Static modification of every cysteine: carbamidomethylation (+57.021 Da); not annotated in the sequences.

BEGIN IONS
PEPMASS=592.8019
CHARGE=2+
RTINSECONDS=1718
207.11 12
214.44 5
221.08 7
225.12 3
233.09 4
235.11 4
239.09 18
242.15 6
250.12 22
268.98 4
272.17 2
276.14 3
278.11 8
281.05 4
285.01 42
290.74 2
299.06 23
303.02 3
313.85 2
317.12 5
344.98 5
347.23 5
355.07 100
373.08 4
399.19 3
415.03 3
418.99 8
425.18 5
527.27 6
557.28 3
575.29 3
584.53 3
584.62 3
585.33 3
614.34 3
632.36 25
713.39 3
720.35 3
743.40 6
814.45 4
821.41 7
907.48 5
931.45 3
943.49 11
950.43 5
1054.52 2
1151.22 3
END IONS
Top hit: NYFQPSTK(+72.02)K
Assignment confidence: leaning, 75%
Also possible: NYFQPSTKK(+72.02) - doubtful, 10%
Positional isomers that this scan does not fully resolve.
Species: Homo sapiens | Measured neutral mass: 1183.589 Da
What each peak is for the leading candidate:
347.23 → y2 +K(+72.02)K
632.36 → y5 +PST
907.48 → y7 +FQ
278.11 → b2 +NY
425.18 → b3 +F
614.34 → y5-H2O
743.40 → y6-NH3
527.27 → y8-NH3^2+
250.12 → a2

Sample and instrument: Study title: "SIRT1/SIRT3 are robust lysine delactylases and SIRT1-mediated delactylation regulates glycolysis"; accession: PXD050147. The biological source of the sample is Homo sapiens. Experimental condition: strain: HepG2; material: cells; health: hepatoblastoma; genotype: SIRT1 knockout; extract: lysine lactylation peptide enrichment (pan anti-Kla). Enzymatic digestion was performed using trypsin. Mass spectrometer Q Exactive HF, fragmentation HCD.